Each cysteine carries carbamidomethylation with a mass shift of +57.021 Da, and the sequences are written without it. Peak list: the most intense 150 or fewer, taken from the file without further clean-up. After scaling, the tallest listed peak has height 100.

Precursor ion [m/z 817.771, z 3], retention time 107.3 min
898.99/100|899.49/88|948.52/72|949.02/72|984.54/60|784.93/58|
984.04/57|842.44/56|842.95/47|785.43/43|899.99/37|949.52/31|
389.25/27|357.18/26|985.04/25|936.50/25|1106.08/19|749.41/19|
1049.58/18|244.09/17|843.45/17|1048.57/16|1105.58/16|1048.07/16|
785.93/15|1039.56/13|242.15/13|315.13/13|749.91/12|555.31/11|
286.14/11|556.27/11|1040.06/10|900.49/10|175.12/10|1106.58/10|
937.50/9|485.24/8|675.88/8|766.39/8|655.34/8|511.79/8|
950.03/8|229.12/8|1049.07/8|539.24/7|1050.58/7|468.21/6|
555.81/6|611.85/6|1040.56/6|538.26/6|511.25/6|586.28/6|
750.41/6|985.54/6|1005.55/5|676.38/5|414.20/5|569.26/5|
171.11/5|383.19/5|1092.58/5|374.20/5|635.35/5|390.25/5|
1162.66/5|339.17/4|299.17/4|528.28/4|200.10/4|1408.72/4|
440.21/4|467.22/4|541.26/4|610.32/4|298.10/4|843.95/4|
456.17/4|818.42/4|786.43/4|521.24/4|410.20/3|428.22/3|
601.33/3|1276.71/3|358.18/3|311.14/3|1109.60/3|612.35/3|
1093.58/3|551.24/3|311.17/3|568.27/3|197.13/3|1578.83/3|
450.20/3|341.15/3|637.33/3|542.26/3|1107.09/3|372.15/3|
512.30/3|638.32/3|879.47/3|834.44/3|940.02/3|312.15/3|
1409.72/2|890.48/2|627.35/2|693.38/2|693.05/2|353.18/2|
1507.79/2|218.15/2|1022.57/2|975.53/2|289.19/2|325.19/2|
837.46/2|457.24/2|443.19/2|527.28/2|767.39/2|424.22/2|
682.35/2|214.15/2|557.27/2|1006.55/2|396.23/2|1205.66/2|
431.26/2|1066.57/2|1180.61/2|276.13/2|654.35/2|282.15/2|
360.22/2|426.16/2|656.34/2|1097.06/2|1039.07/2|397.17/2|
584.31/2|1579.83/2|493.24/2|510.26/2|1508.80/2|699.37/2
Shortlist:
* AGLDQAVLDAFQISPAPRPDLTR | confident
Mods: none
Calculated monoisotopic mass: 2450.2918 Da
Share of listed intensity explained: 84%
Protein match: CTP synthase (pyrG, A1B8D4)
Protein's organism: Paracoccus denitrificans
Stretches of unproven order: A1-L3, P15-R18, P19-D20, L21-T22
Peak labels:
171.11,internal GL
175.12,y1
200.10,internal QA
214.15,a3
229.12,internal LD
242.15,b3
244.09,internal DQ
276.13,internal FQ
286.14,internal GLD
299.17,internal QAV
315.13,internal DQA
339.17,b4-H2O
353.18,internal SPAP
357.18,b4
358.18,b4 iso1
389.25,y3
390.25,y3 iso1
414.20,internal GLDQ
428.22,internal LDQA
457.24,a5
467.22,b5-H2O
468.21,b5-NH3
485.24,b5
511.79,y9^2
528.28,a6
538.26,b6-H2O
539.24,b6-NH3
555.31,y10^2
555.81,y10^2 iso1
556.27,b6
557.27,b6 iso1
584.31,y5-NH3
601.33,y5
611.85,y11^2
612.35,y11^2 iso1
637.33,b7-H2O
638.32,b7-NH3
655.34,b7
656.34,b7 iso1
675.88,y12^2
676.38,y12^2 iso1
749.41,y13^2
749.91,y13^2 iso1
750.41,y13^2 iso2
784.93,y14^2
785.43,y14^2 iso1
785.93,y14^2 iso2
786.43,y14^2 iso3
837.46,y7-NH3
842.44,y15^2
842.95,y15^2 iso1
843.45,y15^2 iso2
843.95,y15^2 iso3
890.48,y16-NH3^2
898.99,y16^2
899.49,y16^2 iso1
899.99,y16^2 iso2
900.49,y16^2 iso3
940.02,y17-NH3^2
948.52,y17^2
949.02,y17^2 iso1
949.52,y17^2 iso2
950.03,y17^2 iso3
975.53,y18-NH3^2
984.04,y18^2
984.54,y18^2 iso1
985.04,y18^2 iso2
985.54,y18^2 iso3
1005.55,y9-NH3
1006.55,y9-NH3 iso1
1022.57,y9
1039.07,y19-H2O^2
1039.56,y19-NH3^2
1040.06,y19-NH3^2 iso1
1040.56,y19-NH3^2 iso2
1048.07,y19^2
1048.57,y19^2 iso1
1049.07,y19^2 iso2
1092.58,y10-NH3
1093.58,y10-NH3 iso1
1097.06,y20-NH3^2
1105.58,y20^2
1106.08,y20^2 iso1
1106.58,y20^2 iso2
1107.09,y20^2 iso3
1109.60,y10
1205.66,y11-NH3
Likely co-fragmented peptide: AGTENLIGIMGFAAAAK, charge 2, m/z 817.93; its peaks: y2 218.15, y3 289.19, y4 360.22, y5 431.26, b6 586.28, y7 635.35, y8 766.39, y9 879.47, y10 936.50, y11 1049.58, y12 1162.66, y13 1276.71

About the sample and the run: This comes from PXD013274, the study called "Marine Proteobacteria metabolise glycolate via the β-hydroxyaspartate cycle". The sample was sourced from Paracoccus denitrificans PD1222. Sample conditions: strain: PD1222; material: cells; time: mid-exponential phase; extract: SDS lysate, tryptic peptides (SP3). The protease used was trypsin. The instrument was Q Exactive.